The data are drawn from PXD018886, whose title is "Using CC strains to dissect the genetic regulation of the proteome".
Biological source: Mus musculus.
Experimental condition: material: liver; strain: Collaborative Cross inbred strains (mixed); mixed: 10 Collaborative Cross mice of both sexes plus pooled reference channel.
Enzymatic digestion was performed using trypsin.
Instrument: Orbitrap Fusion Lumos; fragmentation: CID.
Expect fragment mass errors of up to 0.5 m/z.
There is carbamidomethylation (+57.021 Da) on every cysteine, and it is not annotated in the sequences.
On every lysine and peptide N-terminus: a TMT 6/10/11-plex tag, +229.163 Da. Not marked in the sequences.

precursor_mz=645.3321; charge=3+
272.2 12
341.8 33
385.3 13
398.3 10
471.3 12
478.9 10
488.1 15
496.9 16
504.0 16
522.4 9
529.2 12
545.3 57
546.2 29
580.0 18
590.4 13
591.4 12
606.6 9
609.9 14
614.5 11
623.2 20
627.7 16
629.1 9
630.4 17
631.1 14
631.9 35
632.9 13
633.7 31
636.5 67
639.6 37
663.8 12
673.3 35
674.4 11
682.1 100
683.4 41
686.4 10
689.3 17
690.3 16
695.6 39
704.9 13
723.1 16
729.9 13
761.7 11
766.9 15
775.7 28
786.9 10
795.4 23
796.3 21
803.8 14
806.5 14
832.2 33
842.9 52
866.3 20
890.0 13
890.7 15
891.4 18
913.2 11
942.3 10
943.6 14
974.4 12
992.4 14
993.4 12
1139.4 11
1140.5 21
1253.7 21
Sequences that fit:
#1 VAASDW[Dioxidation]TFLHCLPR, 0.90
Formula: C84[13C]4H133N22[15N]O24S
Theoretical neutral mass: 1932.9719 Da
Mass error: +1.3 ppm
Backbone bonds with an ion: 10 of 13
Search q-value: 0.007
From protein: Ornithine transcarbamylase, mitochondrial (Otc, P11725)
Taxon: Mus musculus
Neutral mass: 1932.974 Da
Stretches of unproven order: S4-D5, P13-R14
Annotated peaks:
| m/z | ion |
|---|---|
| 272.2 | y2 |
| 341.8 | y5++ |
| 385.3 | y3 |
| 398.3 | y6++ |
| 471.3 | b3 |
| 496.9 | b7++ |
| 522.4 | y8++ |
| 545.3 | y4 |
| 639.6 | precursor-H2O+++ |
| 673.3 | b5 |
| 674.4 | b5 iso1 |
| 682.1 | y5 |
| 686.4 | b10-H2O++ |
| 695.6 | b10++ |
| 795.4 | y6 |
| 803.8 | y13++ |
| 832.2 | b12++ |
| 891.4 | b6 |
| 942.3 | y7 |
| 974.4 | b7-H2O |
| 992.4 | b7 |